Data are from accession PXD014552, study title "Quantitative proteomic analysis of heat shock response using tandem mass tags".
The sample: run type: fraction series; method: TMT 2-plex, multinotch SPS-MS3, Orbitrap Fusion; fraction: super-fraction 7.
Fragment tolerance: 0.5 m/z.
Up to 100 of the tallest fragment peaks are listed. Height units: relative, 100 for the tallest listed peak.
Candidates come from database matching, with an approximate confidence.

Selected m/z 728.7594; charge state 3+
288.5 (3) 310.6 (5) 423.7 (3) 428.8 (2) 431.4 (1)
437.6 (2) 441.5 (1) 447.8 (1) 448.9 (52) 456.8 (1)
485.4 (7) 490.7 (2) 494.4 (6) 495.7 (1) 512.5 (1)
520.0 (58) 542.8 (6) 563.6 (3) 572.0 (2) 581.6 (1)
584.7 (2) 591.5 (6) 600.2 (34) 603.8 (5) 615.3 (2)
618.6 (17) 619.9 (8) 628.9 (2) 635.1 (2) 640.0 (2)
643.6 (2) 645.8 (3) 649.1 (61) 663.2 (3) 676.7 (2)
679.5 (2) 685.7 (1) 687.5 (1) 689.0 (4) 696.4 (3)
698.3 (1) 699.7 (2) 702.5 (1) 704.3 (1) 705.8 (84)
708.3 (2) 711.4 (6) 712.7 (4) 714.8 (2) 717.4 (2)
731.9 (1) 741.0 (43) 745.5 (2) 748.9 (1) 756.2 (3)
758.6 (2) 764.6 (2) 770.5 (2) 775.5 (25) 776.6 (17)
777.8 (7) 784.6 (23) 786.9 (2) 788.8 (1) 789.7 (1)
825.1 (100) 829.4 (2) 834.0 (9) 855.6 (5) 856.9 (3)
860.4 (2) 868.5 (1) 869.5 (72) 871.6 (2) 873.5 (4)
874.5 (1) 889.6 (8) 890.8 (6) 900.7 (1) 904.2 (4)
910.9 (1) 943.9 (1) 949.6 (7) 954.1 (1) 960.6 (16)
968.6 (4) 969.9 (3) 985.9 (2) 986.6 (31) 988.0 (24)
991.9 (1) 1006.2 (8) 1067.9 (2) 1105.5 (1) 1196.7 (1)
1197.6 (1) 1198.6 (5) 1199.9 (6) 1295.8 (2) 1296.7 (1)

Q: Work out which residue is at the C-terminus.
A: Arginine [R].

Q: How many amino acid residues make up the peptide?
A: It has 18 residues.

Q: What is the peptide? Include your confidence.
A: (tmt)-LIQSDSIPLVLASVAC(cam)IR (prob. 99%)

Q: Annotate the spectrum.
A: y2 (288.5), y5 (618.6), y8 (889.6), y11++ (600.2), b3 (584.7), b7 (986.6), b6-H2O (855.6), b13-H2O++ (775.5)